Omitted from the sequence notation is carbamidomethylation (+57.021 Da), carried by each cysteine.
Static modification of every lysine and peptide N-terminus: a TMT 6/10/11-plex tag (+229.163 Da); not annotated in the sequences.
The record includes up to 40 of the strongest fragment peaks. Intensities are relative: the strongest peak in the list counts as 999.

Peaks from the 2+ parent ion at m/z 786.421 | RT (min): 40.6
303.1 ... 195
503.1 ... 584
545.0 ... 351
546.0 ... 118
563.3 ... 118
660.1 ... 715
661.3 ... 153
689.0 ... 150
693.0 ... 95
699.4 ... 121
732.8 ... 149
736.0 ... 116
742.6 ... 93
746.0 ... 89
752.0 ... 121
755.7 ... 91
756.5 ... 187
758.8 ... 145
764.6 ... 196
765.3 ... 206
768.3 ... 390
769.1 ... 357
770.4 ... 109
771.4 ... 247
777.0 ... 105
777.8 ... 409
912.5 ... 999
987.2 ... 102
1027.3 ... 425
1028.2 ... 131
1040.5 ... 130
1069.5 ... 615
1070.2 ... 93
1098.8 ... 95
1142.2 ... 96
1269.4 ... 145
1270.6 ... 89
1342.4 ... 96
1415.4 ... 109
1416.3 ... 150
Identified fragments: 1069.5 (b8); 503.1 (y4); 303.1 (y2); 689.0 (y6); 1269.4 (b10); 699.4 (b4); 987.2 (y9)
Proposed peptides:
- NLQNAIADAEQR | 98%
Monoisotopic mass: 1570.8266 Da; Share of listed intensity explained: 22%; Species: Homo sapiens; Precursor neutral mass: 1570.827 Da; Cleavage: one end was not made by the enzyme; Stretches of unproven order: N1-Q3, A5-I6, A7-D8, A9-E10, Q11-R12

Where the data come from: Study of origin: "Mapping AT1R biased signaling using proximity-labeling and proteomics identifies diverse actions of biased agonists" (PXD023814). Organism of origin: Homo sapiens. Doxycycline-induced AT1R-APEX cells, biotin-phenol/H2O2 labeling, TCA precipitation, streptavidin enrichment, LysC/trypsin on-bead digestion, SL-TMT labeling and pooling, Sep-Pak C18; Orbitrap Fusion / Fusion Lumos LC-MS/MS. Recorded for this sample: material: cells (streptavidin-enriched proximity-labeled proteins); genotype: doxycycline-inducible AT1R-APEX overexpression; extract: biotin-streptavidin enrichment; method: TMT multiplexed labeling, Orbitrap. The sample was digested using trypsin. Fragmentation mode: CID. Fragment m/z values are accurate only to about 0.5.